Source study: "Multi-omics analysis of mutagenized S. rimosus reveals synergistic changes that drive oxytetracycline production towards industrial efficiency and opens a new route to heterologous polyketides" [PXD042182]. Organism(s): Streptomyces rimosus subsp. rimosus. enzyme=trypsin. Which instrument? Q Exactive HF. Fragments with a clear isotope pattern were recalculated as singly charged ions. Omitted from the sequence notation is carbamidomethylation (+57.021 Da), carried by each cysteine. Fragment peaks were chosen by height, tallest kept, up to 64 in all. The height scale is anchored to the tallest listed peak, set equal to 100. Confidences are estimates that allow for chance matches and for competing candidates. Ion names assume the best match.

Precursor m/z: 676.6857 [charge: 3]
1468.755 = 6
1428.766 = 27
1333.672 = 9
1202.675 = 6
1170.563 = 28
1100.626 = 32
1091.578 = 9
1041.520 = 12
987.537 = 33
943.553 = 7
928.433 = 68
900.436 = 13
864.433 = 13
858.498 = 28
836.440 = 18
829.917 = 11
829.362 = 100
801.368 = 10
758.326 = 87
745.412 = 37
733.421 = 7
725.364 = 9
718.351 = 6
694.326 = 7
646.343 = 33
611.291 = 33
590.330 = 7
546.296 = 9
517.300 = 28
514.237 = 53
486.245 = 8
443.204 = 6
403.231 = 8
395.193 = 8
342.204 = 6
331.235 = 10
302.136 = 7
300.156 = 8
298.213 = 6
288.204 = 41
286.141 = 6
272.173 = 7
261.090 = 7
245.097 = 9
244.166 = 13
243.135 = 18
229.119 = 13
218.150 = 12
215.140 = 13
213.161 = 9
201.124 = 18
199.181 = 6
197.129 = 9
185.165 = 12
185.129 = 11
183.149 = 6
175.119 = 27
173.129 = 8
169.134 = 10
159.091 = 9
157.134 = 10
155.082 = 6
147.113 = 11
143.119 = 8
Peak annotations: 147.113 [y1 +K], 218.150 [y2 +A], 331.235 [y3 +I], 517.300 [y5 +GE], 646.343 [y6 +E], 745.412 [y7 +V], 858.498 [y8 +L], 987.537 [y9 +E], 1100.626 [y10 +I], 443.204 [b4], 514.237 [b5 +A], 611.291 [b6 +P], 758.326 [b7 +M[Oxidation]], 829.362 [b8 +A], 928.433 [b9 +V], 1041.520 [b10 +I], 1170.563 [b11 +E], 201.124 [y2-17], 694.326 [b7-64], 864.433 [b9-64], 486.245 [a5], 801.368 [a8], 900.436 [a9], 157.134 [IA-28 internal], 185.129 [IA internal], 185.165 [VI-28 internal], 213.161 [VI internal], 215.140 [IE-28 internal], 229.119 [VE internal], 243.135 [IE internal], 245.097 [PM[Oxidation] internal], 286.141 [VEG internal], 300.156 [GEI internal], 342.204 [VIE internal]
Putative peptide: RGDNAPM[Oxidation]AVIELVEGEIAK
Match confidence: 0.99
Modifications: oxidation on M7
Molecular formula: C86H146N24O30S
Backbone bonds with an ion: 14 of 18
Protein: Large ribosomal subunit protein bL17 (rplQ, A0ABY3Z470)
Organism: Streptomyces rimosus
Precursor neutral mass: 2027.035 Da
Stretches of unproven order: R1-N4, G15-E16